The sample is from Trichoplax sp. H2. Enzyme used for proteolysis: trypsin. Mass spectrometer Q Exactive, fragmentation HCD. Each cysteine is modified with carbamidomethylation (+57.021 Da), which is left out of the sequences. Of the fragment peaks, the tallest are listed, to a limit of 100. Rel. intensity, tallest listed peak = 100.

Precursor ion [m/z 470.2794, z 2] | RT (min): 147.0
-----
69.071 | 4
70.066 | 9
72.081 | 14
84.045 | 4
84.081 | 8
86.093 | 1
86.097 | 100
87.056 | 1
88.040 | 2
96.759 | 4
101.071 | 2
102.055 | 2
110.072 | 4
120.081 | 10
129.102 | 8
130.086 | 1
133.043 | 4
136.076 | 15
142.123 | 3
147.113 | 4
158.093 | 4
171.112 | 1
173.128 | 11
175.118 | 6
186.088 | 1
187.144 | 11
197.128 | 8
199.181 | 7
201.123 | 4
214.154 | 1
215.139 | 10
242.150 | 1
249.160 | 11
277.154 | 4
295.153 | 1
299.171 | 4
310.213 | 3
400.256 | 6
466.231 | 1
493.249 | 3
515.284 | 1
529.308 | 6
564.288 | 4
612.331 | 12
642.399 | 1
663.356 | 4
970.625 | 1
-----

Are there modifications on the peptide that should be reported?
The answer is no.

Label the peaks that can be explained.
86.10  immonium L/I
72.08  immonium V
612.33  y6
187.14  a2
215.14  b2
70.07  immonium P
197.13  b2-H2O
84.08  immonium K-NH3
129.10  y1-H2O
400.26  y4
147.11  y1
310.21  b3-H2O
88.04  immonium D
130.09  y1-NH3
515.28  y5
466.23  int PDGPV

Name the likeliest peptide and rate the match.
LTIPDGPVK
ID confidence: 99%
Other contenders: none

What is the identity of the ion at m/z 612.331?
mz=612.331; ion=y6; description=the last 6 residues (PDGPVK), charge 1+